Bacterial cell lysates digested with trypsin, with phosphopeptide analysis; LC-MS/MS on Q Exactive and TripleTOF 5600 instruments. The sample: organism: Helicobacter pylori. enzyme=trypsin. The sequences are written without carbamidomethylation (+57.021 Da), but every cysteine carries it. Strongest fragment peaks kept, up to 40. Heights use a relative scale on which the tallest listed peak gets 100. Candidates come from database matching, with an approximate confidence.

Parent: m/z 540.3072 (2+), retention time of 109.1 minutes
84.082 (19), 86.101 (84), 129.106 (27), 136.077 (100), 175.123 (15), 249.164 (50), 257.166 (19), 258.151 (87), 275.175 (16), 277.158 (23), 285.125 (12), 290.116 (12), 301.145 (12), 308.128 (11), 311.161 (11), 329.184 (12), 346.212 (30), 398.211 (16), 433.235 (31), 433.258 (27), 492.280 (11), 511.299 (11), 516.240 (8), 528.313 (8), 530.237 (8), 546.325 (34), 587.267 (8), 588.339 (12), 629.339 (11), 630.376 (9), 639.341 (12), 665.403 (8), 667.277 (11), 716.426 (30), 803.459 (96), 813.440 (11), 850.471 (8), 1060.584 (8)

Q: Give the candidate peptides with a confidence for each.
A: LYSGLLSAQK
Confidence in the match: 99%

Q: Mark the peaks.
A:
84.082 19 immonium K-NH3
86.101 84 n/a
129.106 27 n/a
136.077 100 immonium Y
175.123 15 n/a
249.164 50 a2
257.166 19 n/a
258.151 87 n/a
275.175 16 y2
277.158 23 b2
285.125 12 n/a
290.116 12 n/a
301.145 12 n/a
308.128 11 n/a
311.161 11 n/a
329.184 12 y3-NH3
346.212 30 y3
398.211 16 n/a
433.235 31 y4
433.258 27 n/a
492.280 11 n/a
511.299 11 n/a
516.240 8 n/a
528.313 8 y5-H2O
530.237 8 n/a
546.325 34 y5
587.267 8 n/a
588.339 12 n/a
629.339 11 n/a
630.376 9 n/a
639.341 12 n/a
665.403 8 n/a
667.277 11 n/a
716.426 30 y7
803.459 96 y8
813.440 11 n/a
850.471 8 n/a
1060.584 8 n/a

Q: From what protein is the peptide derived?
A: 3-phosphoshikimate 1-carboxyvinyltransferase (aroA, P56197, Helicobacter pylori), residues 87 to 96.

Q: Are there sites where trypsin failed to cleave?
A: Zero.

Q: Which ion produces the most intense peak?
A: It is immonium Y at m/z 136.077: the immonium ion of tyrosine.